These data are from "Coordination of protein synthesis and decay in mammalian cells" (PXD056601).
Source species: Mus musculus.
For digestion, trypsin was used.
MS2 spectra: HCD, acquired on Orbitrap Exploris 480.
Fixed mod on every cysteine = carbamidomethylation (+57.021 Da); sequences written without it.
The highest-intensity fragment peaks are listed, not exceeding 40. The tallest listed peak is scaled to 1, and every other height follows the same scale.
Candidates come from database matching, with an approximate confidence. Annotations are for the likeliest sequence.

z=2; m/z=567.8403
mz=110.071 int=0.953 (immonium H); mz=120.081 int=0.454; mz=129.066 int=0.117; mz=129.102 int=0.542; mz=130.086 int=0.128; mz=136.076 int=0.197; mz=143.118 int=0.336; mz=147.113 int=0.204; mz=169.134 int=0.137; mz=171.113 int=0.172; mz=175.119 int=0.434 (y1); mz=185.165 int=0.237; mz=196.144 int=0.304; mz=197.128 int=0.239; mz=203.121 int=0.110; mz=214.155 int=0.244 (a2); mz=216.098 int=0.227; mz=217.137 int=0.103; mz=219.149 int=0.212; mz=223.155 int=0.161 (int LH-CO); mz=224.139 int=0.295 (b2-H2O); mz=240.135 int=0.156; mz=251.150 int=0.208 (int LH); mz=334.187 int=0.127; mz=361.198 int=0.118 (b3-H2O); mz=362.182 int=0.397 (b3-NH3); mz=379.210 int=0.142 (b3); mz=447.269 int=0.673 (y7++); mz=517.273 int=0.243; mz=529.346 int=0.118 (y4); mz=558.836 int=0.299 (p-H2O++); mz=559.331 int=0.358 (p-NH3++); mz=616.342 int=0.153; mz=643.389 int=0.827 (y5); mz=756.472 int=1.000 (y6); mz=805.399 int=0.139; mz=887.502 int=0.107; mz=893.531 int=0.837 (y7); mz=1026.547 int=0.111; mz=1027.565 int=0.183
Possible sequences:
  QLHLNQLIR [confident]
Elemental formula: C50H87N17O13
Calculated mass: 1133.6669 Da
Precursor mass error: -0.8 ppm
Matched intensity: 59%
Observed mass: 1133.666 Da
Order not fixed by the main ion series: Q1-L2, Q6-I8